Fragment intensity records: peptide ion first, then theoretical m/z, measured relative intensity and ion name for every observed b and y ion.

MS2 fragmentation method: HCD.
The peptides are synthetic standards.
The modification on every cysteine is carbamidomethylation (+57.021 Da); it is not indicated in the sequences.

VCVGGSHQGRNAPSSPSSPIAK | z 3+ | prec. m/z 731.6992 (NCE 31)
147.11|0.09 y1
218.15|0.15 y2
260.11|0.56 b2
359.17|0.07 b3
428.29|0.14 y4
485.76|0.06 y10(2+)
576.77|0.06 b11(2+)
612.29|0.24 b12(2+)
684.87|0.11 y14(2+)
697.31|0.03 b7
704.33|0.05 b14(2+)
747.85|0.09 b15(2+)
748.89|0.09 y15(2+)
786.44|0.05 y8
796.37|0.05 b16(2+)
817.42|0.18 y16(2+)
825.37|0.06 b8
860.94|0.08 y17(2+)
873.47|0.04 y9
883.41|0.12 b18(2+)
889.45|0.19 y18(2+)
917.96|1.00 y19(2+)
967.50|0.95 y20(2+)
970.52|0.22 y10
988.47|0.12 b20(2+)
1023.99|0.05 b21(2+)
1047.51|0.10 y21(2+)
1223.57|0.03 b12

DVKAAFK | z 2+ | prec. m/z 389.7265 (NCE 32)
147.11|0.81 y1
215.10|0.11 b2
282.68|0.22 y5(2+)
294.18|0.39 y2
332.21|0.35 y6(2+)
343.20|0.02 b3
365.22|0.27 y3
414.23|0.14 b4
436.26|0.93 y4
485.27|0.20 b5
564.35|1.00 y5
632.34|0.05 b6
663.42|0.04 y6

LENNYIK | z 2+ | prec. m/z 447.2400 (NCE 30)
147.11|0.24 y1
243.13|0.32 b2
260.20|0.13 y2
357.18|0.02 b3
390.70|0.01 y6(2+)
423.26|0.11 y3
471.22|0.04 b4
537.30|0.10 y4
651.35|1.00 y5
780.39|0.94 y6

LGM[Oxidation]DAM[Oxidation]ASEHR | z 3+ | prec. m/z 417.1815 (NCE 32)
171.11|0.24 b2
175.12|0.59 y1
264.63|0.10 y4(2+)
312.18|0.68 y2
373.67|0.20 y6(2+)
409.18|0.26 y7(2+)
433.18|0.11 b4
441.22|0.37 y3
466.70|0.30 y8(2+)
504.21|0.19 b5
528.25|0.83 y4
540.22|0.16 y9(2+)
568.73|0.52 y10(2+)
599.29|1.00 y5
746.33|0.31 y6
817.36|0.25 y7
932.39|0.25 y8

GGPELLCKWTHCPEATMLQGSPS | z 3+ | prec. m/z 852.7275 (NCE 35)
203.10|1.00 y2
212.10|0.05 b3
290.13|0.03 y3
341.15|0.09 b4
454.23|0.11 b5
567.31|0.05 b6
588.30|0.01 y6
640.32|0.02 b11(2+)
719.34|0.01 y7
720.33|0.03 b12(2+)
727.34|0.02 b7
820.39|0.01 y8
833.38|0.03 b14(2+)
855.44|0.02 b8
868.90|0.03 b15(2+)
919.42|0.04 b16(2+)
984.94|0.02 b17(2+)
1041.48|0.03 b18(2+)
1041.52|0.03 b9
1142.57|0.02 b10
1279.63|0.02 b11
1439.66|0.04 b12
1515.66|0.01 y14

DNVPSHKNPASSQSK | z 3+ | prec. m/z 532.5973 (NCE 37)
147.11|0.08 y1
230.08|1.00 b2
234.14|0.13 y2
329.15|0.04 b3
352.68|0.12 y7(2+)
362.20|0.03 y3
449.24|0.08 y4
536.27|0.19 y5
542.28|0.12 y10(2+)
585.80|0.09 y11(2+)
607.30|0.10 y6
634.32|0.35 y12(2+)
683.86|0.06 y13(2+)
704.36|0.38 y7
818.40|0.21 y8
946.50|0.13 y9

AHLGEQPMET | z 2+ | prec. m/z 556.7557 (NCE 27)
120.07|0.18 y1
209.10|0.14 b2
249.11|0.05 y2
318.66|0.11 b6(2+)
322.19|0.12 b3
367.19|0.35 b7(2+)
432.71|0.09 b8(2+)
477.20|0.26 y4
497.23|0.17 b9(2+)
636.31|1.00 b6
733.36|0.11 b7
864.40|0.59 b8
993.45|0.22 b9

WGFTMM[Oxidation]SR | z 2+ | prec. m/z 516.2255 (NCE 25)
175.12|0.07 y1
244.11|0.67 b2
262.15|0.09 y2
391.18|0.20 b3
394.68|0.16 y6(2+)
409.19|0.15 y3
492.22|0.09 b4
540.23|0.36 y4
623.26|0.02 b5
641.27|0.94 y5
788.34|0.69 y6
845.36|1.00 y7

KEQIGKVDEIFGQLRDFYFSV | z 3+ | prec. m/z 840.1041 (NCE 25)
118.09|0.11 y1
205.12|0.80 y2
258.14|0.02 b2
352.19|0.24 y3
386.20|0.04 b3
449.75|0.05 b8(2+)
499.29|0.08 b4
514.27|0.05 b9(2+)
515.25|0.05 y4
556.31|0.02 b5
570.82|0.16 b10(2+)
587.80|0.03 y9(2+)
644.35|0.13 b11(2+)
672.86|0.04 b12(2+)
689.84|0.03 y11(2+)
736.89|0.07 b13(2+)
793.43|0.08 b14(2+)
871.48|0.07 b15(2+)
898.50|0.03 b8
929.00|0.08 b16(2+)
933.45|0.07 y7
1002.53|0.33 b17(2+)
1010.51|0.04 y17(2+)
1027.54|0.05 b9
1046.53|0.07 y8
1084.06|0.96 b18(2+)
1131.08|0.03 y19(2+)
1140.63|0.04 b10
1157.60|1.00 b19(2+)
1174.59|0.03 y9
1195.60|0.07 y20(2+)
1201.11|0.12 b20(2+)
1231.61|0.11 y10
1378.68|0.05 y11